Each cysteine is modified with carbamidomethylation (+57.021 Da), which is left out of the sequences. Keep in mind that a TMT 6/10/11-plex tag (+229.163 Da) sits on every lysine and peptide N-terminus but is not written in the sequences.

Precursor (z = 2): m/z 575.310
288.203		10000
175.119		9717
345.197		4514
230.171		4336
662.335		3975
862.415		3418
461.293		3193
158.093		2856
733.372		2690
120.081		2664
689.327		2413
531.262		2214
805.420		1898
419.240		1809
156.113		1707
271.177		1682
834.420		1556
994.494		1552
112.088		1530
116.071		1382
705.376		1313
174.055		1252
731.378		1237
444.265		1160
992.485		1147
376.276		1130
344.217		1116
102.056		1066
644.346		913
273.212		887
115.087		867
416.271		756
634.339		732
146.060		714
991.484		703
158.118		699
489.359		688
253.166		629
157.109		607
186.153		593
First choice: DVW[+31.9898]AELR
Estimated probability: 90%
Other possibilities: nothing close
PTMs: dioxidation on W3; Chemical formula: C48[13C]4H81N12[15N]O16; Share of listed intensity explained: 67%; Cleavages seen: 6 of 6; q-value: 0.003; Neutral mass: 1148.605 Da; Stretches of unproven order: none
Fragment ions: imm(E) = 102.056 | imm(R-NH3) = 112.088 | y1-H2O = 157.109 | y1-NH3 = 158.093 | y1 = 175.119 | cleaved tag = 230.171 | y2-NH3 = 271.177 | y2 = 288.203 | b1 = 345.197 | a2 = 416.271 | b2 = 444.265 | a3 = 634.339 | b3 = 662.335 | y5-NH3 = 689.327 | a4 = 705.376 | b4 = 733.372 | y6 = 805.420 | a5 = 834.420 | b5 = 862.415

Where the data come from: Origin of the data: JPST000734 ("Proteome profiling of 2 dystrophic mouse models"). The sample analysed here came from Mus musculus. Sample details: strain: C57BL/6 background; material: tibialis anterior muscle; health: mixed: healthy and Duchenne muscular dystrophy models; time: 80 weeks of age; multiplexed genotypes: wild type, mdx, mdx52 (3 mice each); fraction: IEF fraction 34. Cleavage enzyme: trypsin. Mass spectrometer Q Exactive, fragmentation HCD.